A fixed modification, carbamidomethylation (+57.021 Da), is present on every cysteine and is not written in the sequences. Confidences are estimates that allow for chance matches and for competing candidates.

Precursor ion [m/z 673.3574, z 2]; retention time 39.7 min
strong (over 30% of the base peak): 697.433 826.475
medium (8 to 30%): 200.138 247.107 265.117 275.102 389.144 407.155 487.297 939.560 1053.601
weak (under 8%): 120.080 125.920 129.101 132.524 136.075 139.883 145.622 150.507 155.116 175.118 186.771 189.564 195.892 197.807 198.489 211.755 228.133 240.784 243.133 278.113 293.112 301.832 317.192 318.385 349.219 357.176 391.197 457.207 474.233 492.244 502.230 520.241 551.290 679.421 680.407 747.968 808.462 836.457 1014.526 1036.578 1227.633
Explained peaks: 175.12 y1 +R; 317.19 y3 +AA; 487.30 y5 +GL; 697.43 y7 +PI; 349.22 y7^2; 826.48 y8 +E; 939.56 y9 +I; 1053.60 y10 +N; 293.11 b2 +EY; 407.16 b3 +N; 520.24 b4 +I; 680.41 y7-NH3; 808.46 y8-H2O; 1036.58 y10-NH3; 275.10 b2-H2O; 389.14 b3-H2O; 502.23 b4-H2O; 265.12 a2; 492.24 a4; 200.14 internal NI-CO; 228.13 internal NI; 243.13 internal IE; 278.11 internal YN; 357.18 internal NIE; 391.20 internal YNI; 136.08 imm(Y)
What it could be:
1) EYNIEPIGLAAR | almost certain
Modifications: none
Chemical formula: C60H96N16O19
Intensity explained: 83%
Protein: Aminomethyltransferase (gcvT, A5FBH2)
Protein positions: 225-236
Neutral mass: 1344.700 Da
Residues the ladder does not order: E1-Y2, P6-I7, G8-L9

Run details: Species of origin: Flavobacterium johnsoniae UW101. The sample: strain: UW101; extract: SDS-PAGE gel bands, trypsin digest. Cleaved with trypsin. Spectrometer: Orbitrap Fusion Lumos.